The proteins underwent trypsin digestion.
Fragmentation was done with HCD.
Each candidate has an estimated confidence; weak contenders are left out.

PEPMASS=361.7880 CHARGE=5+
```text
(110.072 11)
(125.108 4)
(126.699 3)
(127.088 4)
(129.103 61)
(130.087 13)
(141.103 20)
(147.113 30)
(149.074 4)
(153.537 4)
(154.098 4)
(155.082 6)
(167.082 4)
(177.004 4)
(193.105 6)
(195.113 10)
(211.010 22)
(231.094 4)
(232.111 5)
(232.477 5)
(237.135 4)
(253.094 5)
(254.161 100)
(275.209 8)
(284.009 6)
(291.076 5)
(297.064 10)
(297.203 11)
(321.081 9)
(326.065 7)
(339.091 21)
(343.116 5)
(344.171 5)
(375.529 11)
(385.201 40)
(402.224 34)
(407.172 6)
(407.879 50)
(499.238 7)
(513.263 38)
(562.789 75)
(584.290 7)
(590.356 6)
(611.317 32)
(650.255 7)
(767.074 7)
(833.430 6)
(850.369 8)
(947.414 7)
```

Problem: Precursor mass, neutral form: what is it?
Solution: Neutral mass: 1803.904 Da; formula: (m/z − 1.00728) × 5.

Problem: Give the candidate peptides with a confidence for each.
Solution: RPMQAPPGHDQDSLKK, probability 99%

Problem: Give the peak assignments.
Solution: 147.113 y1; 275.209 y2; 590.356 y5; 833.430 y7; 562.789 y10++; 375.529 y10+++; 611.317 y11++; 407.879 y11+++; 254.161 b2; 385.201 b3; 193.105 b3++; 513.263 b4; 584.290 b5; 129.103 y1-H2O; 130.087 y1-NH3; 237.135 b2-NH3; 127.088 int PG-CO; 155.082 int PG; 195.113 int PP; 253.094 int HD; 407.172 int PGHD; 650.255 int PGHDQD; 110.072 Imm-H

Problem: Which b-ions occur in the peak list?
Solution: b2, b3, b4 and b5.

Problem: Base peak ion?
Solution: The signal at m/z 254.161 is annotated b2: the first 2 residues (RP), charge 1+.

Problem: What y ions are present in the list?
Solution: y1, y2, y5, y7, y10 and y11.